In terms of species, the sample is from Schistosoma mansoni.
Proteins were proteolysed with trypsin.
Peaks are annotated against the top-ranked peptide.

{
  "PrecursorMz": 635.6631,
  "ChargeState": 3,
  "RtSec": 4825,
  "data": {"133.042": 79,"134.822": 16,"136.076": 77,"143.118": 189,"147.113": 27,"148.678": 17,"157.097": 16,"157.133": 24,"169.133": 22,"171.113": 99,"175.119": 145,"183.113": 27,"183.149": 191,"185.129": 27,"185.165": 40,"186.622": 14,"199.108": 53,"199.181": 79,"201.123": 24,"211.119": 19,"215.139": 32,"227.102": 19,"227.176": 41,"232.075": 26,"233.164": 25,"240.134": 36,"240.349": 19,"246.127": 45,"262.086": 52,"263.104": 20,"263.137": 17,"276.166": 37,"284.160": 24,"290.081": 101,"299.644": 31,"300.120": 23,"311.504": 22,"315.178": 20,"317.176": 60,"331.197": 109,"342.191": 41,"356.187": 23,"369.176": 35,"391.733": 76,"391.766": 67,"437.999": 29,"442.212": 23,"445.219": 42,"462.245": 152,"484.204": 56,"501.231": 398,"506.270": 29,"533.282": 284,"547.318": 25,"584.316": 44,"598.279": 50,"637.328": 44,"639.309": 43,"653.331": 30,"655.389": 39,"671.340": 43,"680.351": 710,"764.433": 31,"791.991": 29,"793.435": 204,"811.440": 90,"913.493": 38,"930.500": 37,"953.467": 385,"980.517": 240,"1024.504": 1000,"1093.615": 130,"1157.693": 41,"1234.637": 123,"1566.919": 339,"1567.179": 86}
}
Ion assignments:
- 133.042: immonium C(cam)
- 143.118: a2
- 157.133: int. IA-CO
- 171.113: b2
- 175.119: y1
- 185.129: int. IA
- 199.108: int. PT
- 232.075: int. AC[Carbamidomethyl]
- 276.166: y2
- 442.212: int. PIAC[Carbamidomethyl]
- 445.219: y3-NH3
- 462.245: y3
- 501.231: int. PTSTN
- 533.282: y4
- 598.279: int. PTSTNP
- 671.340: b7
- 680.351: y5
- 793.435: y6
- 953.467: y7
- 1024.504: y8
- 1234.637: y10
Sequence: GLPTSTNPIAC[Carbamidomethyl]IFAWTR [firm, 99%]
PTMs: carbamidomethylation on C11; Chemical formula: C86H133N23O24S; Theoretical neutral mass: 1903.9615 Da; Precursor mass error: +3.2 ppm; Intensity explained: 58%; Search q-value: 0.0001; Precursor neutral mass: 1903.967 Da; Order taken from the database: G1-L2, P3-N7, P8-I9
Looks chimeric with: ARPGTTVQFLC[Carbamidomethyl]ELSTITGMKGGKVFWMR (5+), giving b6 584.316, y4 639.309, b8 811.440, y8 980.517